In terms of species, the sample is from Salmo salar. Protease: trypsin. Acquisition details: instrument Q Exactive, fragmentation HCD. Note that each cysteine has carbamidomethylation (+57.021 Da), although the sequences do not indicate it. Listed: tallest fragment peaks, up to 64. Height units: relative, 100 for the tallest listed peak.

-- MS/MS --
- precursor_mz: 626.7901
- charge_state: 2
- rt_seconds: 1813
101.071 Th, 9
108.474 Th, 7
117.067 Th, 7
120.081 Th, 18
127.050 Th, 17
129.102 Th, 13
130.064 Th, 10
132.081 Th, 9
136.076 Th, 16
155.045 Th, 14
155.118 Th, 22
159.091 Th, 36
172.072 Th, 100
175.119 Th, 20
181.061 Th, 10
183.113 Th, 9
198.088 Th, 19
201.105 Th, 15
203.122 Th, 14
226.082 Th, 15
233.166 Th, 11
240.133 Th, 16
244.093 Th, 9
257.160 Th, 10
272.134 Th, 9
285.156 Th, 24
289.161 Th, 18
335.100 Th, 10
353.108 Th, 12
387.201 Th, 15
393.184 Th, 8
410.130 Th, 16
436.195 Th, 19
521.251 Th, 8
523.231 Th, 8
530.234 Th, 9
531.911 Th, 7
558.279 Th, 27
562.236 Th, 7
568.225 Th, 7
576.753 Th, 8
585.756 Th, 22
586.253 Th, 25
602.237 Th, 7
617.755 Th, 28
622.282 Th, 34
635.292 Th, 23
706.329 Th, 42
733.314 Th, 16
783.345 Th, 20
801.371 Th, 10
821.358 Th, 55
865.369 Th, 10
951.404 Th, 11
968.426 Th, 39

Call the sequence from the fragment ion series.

With a charge of 2+, the precursor at m/z 626.7901 amounts to 1251.566 Da as a neutral molecule.

y ions: C-terminus first, starting mass water plus a proton (19.018):
y1 175.119: +156.101 = R
y2 289.161: +114.042 = N
y4 521.251: +232.090 = a gap that fits M + T (order open)
y5 635.292: +114.041 = N
y6 706.329: +71.037 = A
y7 821.358: +115.029 = D
y8 968.426: +147.068 = F
Gap from the last y ion to MH+: 284.15 = a gap that fits F + H, or Q + R (order open)

b-ion ladder, read starting at the N-terminus, from a single proton (1.007):
b2 172.072: +171.065 = a gap that fits G + N (order open)
b3 285.156: +113.084 = L/I

So far the sequence reads (171.065 Da)LFDAN(232.090 Da)NR, with masses in place of the unread parts. I and L are not distinguished.

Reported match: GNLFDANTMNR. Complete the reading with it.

171.065 Da is GN, whose residues add up to 171.064.
232.090 Da is TM, whose residues add up to 232.088.
Total: 1251.567 Da calculated, 1251.566 Da from the precursor.

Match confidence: 0.99
Peak identities:
  120.081 imm. F
  155.045 b2-NH3
  172.072 b2
  175.119 y1
  257.160 a3
  272.134 y2-NH3
  285.156 b3
  289.161 y2
  521.251 y4
  635.292 y5
  706.329 y6
  821.358 y7
  951.404 y8-NH3
  968.426 y8